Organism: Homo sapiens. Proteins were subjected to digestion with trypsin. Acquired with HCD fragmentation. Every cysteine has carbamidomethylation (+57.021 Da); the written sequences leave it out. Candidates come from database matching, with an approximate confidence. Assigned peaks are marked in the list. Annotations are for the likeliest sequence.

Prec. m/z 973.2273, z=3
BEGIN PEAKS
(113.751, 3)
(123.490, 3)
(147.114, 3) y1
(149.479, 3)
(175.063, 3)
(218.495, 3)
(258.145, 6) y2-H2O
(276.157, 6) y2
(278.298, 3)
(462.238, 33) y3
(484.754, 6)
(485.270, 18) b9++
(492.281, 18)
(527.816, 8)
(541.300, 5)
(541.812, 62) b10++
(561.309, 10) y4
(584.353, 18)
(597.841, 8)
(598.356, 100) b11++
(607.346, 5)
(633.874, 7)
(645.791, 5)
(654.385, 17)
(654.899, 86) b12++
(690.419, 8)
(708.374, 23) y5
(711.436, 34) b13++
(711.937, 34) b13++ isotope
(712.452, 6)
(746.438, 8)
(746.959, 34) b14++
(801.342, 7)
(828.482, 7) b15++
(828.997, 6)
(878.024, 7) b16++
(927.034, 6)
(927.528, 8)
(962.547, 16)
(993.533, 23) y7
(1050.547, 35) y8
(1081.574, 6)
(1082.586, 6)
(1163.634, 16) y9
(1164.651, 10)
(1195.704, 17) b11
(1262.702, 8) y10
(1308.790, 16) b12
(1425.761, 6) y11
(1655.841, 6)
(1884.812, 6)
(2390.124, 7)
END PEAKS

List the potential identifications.
VGLMNRAVQLLILAYVIGWVFVWEK [secure]